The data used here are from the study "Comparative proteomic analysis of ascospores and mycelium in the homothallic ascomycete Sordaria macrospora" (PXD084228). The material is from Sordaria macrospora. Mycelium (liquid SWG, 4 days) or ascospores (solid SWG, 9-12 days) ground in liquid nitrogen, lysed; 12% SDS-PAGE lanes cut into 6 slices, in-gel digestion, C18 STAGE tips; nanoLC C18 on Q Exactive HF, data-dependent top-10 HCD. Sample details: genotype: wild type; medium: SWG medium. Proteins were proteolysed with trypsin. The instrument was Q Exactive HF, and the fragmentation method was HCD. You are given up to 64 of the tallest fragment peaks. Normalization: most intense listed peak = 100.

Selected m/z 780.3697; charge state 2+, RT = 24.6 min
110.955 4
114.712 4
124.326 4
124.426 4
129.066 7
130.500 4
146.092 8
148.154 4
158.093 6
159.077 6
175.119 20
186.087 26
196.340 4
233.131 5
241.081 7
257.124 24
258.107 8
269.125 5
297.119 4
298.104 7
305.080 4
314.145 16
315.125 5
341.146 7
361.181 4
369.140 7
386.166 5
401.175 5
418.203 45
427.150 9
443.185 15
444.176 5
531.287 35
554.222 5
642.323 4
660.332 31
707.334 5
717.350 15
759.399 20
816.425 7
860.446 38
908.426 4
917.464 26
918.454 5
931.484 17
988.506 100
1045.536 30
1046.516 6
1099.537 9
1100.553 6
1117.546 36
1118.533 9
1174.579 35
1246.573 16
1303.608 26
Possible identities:
1. QQGEPSAASAC[+57.0215]NLAR: 90%
Mods: carbamidomethylation on C11
Molecular formula: C61H102N22O24S
Calculated mass: 1558.7158 Da
Explained intensity: 23%
Cleavages seen: 4 of 14
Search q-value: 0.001
Source protein: Uncharacterized protein (SMACR_05202, A0A8S8ZVR5)
Location: 1130-1144
Neutral mass: 1558.725 Da
Order not shown by the fragments: P5-A14
Ions assigned:
y1-17: 158.093
y1: 175.119
b2: 257.124
b3-17: 297.119
b3: 314.145
b4: 443.185
y14-18^2: 707.334
y11-18: 1099.537
y11: 1117.546
y12: 1246.573
y13: 1303.608